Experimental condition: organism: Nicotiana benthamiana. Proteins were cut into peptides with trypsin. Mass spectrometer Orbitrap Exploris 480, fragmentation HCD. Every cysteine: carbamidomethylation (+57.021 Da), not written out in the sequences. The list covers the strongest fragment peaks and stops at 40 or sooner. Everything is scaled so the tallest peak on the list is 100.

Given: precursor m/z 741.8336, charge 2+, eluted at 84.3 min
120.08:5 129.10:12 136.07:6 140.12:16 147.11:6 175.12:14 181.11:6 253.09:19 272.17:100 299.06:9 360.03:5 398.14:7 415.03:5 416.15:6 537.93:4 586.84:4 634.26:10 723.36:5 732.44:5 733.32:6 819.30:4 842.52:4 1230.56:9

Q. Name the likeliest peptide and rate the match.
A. HDYAFVEFSDPR
Confidence: 99%

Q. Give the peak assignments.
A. 175.12 [y1 +R], 272.17 [y2 +P], 1230.56 [y10], 253.09 [b2 +HD], 416.15 [b3 +Y], 634.26 [b5 +AF], 733.32 [b6 +V], 398.14 [b3-H2O], 120.08 [imm(F)], 136.07 [imm(Y)]

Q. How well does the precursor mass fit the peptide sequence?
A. The expected m/z is 741.8360, making the error -3.3 ppm.

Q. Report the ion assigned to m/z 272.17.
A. The peak at m/z 272.17 is assigned to y2, which represents the last 2 residues (PR), charge 1+.

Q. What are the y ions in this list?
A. y1, y2 and y10.